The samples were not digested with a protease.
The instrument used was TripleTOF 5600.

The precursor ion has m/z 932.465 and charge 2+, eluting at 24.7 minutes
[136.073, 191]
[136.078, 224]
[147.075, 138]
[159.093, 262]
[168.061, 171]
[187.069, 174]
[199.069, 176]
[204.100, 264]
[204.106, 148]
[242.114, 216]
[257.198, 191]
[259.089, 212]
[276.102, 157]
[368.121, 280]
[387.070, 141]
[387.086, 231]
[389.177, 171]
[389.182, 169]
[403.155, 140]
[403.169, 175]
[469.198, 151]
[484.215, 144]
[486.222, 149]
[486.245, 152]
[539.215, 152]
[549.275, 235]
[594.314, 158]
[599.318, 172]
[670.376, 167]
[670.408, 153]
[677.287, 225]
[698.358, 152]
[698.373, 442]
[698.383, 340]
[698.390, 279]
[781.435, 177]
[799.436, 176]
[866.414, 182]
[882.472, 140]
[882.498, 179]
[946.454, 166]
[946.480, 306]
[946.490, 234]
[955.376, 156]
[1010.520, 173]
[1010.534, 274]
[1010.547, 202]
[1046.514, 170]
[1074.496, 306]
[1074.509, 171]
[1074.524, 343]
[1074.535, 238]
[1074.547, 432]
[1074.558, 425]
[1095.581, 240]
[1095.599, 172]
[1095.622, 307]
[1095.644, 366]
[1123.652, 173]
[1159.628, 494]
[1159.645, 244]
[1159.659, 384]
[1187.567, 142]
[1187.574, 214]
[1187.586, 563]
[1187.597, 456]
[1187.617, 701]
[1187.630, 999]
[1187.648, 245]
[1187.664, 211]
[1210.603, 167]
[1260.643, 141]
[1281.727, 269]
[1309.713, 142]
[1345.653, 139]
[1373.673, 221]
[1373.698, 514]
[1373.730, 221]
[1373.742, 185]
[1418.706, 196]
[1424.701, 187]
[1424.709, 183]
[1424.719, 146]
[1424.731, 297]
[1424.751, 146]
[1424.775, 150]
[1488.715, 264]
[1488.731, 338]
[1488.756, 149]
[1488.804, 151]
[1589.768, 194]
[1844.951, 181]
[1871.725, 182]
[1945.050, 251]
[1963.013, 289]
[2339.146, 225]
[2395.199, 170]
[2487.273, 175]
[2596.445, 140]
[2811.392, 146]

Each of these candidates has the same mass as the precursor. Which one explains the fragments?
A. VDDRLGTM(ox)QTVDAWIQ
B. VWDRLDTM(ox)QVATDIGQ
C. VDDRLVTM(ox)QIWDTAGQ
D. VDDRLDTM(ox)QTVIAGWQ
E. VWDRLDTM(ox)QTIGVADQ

(C)

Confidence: very strong
What each peak is: 147.075 [y1], 204.100 [y2], 677.287 [y6], 486.222 [b4], 599.318 [b5], 698.383 [b6], 799.436 [b7], 946.454 [b8], 1074.524 [b9], 1187.617 [b10], 594.314 [b10++], 1373.698 [b11], 1488.715 [b12], 1589.768 [b13], 187.069 [y2-NH3], 469.198 [b4-NH3], 781.435 [b7-H2O], 882.472 [b8-CH4SO], 1010.534 [b9-CH4SO], 1424.719 [b12-CH4SO], 1159.628 [a10], 159.093 [Imm-W]